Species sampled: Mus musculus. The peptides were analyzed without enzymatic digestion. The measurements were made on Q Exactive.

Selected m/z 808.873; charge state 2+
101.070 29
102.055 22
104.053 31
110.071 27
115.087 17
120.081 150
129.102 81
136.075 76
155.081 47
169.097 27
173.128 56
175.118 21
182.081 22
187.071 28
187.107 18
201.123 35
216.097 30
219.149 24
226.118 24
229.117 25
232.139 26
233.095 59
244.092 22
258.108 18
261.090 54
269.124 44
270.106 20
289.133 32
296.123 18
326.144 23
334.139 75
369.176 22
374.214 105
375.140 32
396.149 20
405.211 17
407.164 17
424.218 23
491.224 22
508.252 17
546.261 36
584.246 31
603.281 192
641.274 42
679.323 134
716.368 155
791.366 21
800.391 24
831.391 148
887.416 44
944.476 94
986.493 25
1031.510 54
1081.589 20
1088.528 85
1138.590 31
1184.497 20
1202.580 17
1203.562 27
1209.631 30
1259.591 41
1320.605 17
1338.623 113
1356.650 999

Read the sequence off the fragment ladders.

The precursor is at m/z 808.873, its charge is 2+, and its neutral mass is 1615.731 Da.

y-ion series, C-terminus onward, starting at 19.018 (water plus a proton):
y1 175.118: +156.100 = R
y2 232.139: +57.021 = G
y4 374.214: +142.075 = perhaps A + A
y6 546.261: +172.047 = a gap that could be D + G
y7 603.281: +57.020 = G
y8 716.368: +113.087 = L/I
y9 831.391: +115.023 = D
y10 944.476: +113.085 = L/I
y11 1031.510: +87.034 = S
y12 1088.528: +57.018 = G
y13 1202.580: +114.052 = N
y14 1259.591: +57.011 = G
y15 1356.650: +97.059 = P
Delta (MH+ - last y): 260.09 = a gap that could be E + M

From these steps alone: [gap 260.09]PGNGSLDLG[gap 172.047][gap 142.075]GR. I and L are not distinguished.

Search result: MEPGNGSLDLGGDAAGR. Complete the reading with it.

- ME: calculated 260.083, observed 260.09
- GD: calculated 172.048, observed 172.047
- AA: calculated 142.074, observed 142.075
Whole peptide: calculated 1615.726 Da, measured 1615.731.

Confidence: 99%
Peak assignments: 175.118 = y1 | 232.139 = y2 | 374.214 = y4 | 546.261 = y6 | 603.281 = y7 | 716.368 = y8 | 831.391 = y9 | 944.476 = y10 | 1031.510 = y11 | 1088.528 = y12 | 1202.580 = y13 | 1259.591 = y14 | 1356.650 = y15 | 261.090 = b2 | 1338.623 = y15-H2O | 233.095 = a2 | 155.081 = int PG | 173.128 = int SL-CO | 187.071 = int DA | 201.123 = int SL | 229.117 = int LD | 244.092 = int GDA | 258.108 = int DAA | 269.124 = int PGN | 326.144 = int PGNG | 102.055 = imm. E | 104.053 = imm. M